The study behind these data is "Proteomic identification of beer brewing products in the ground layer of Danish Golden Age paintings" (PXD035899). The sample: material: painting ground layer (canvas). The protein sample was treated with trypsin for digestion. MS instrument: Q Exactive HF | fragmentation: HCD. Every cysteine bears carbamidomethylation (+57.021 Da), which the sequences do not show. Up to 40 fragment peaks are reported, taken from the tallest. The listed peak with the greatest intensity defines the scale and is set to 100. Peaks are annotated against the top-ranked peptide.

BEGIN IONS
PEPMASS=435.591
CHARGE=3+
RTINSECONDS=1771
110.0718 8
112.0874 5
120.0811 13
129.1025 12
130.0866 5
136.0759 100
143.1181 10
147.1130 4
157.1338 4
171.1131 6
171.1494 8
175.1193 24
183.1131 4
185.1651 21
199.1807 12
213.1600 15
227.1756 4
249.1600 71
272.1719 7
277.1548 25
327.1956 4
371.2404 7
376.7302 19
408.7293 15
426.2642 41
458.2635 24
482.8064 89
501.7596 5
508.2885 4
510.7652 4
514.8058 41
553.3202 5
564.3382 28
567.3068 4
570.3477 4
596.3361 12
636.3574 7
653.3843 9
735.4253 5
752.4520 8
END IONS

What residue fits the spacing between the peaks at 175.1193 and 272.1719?
The match is proline (P): gap 97.0526, residue mass 97.0528.

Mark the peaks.
112.0874  immonium R-NH3
136.0759  immonium Y
175.1193  y(1)
185.1651  internal IV-CO
213.1600  internal IV
249.1600  a(2)
272.1719  y(2)
277.1548  b(2)
376.7302  y(7)-CH4SO 2+
408.7293  y(7) 2+
426.2642  y(8)-CH4SO 2+
458.2635  y(8) 2+
482.8064  y(9)-CH4SO 2+
508.2885  b(9)-H2O 2+
514.8058  y(9) 2+
553.3202  y(5)-NH3
564.3382  y(10)-CH4SO 2+
570.3477  y(5)
596.3361  y(10) 2+
653.3843  y(6)-CH4SO
752.4520  y(7)-CH4SO

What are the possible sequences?
LYIVVM(ox)AARPR (99%)

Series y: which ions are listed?
y1, y2, y5, y7, y8, y9 and y10.

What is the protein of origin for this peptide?
Phytocyanin domain-containing protein (LOC123440248, A0A8I6X3E8, Hordeum vulgare), residues 125 to 135 (shared; other genes: 1).